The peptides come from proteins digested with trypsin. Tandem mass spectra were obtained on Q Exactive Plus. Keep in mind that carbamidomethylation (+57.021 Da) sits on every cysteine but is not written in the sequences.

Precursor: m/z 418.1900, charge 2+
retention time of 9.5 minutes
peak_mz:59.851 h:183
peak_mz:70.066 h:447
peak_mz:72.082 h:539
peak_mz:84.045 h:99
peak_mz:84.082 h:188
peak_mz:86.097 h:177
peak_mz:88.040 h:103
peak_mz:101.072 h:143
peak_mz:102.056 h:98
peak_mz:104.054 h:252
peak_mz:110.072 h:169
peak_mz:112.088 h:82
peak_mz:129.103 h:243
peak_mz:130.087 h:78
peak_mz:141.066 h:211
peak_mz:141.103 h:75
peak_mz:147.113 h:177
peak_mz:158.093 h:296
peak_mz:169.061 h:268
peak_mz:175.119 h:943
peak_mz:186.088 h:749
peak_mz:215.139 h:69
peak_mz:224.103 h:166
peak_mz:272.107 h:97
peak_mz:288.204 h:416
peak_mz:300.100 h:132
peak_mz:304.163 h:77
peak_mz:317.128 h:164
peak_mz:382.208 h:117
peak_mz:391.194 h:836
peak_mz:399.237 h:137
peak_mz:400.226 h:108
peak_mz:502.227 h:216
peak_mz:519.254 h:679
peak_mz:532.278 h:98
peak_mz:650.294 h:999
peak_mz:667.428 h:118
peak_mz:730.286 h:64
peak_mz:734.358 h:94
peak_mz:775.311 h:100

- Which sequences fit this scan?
  ANMQSER - 0.99

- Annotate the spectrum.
  imm. E-H2O (84.045), imm. Q (101.072), imm. E (102.056), imm. M (104.054), imm. R-NH3 (112.088), a2 (158.093), b2-NH3 (169.061), y1 (175.119), b2 (186.088), b3-NH3 (300.100), y2 (304.163), b3 (317.128), y3 (391.194), y4-NH3 (502.227), y4 (519.254), y5 (650.294)

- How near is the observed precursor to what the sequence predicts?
  A theoretical m/z of 418.1900 puts the error at +0.1 ppm.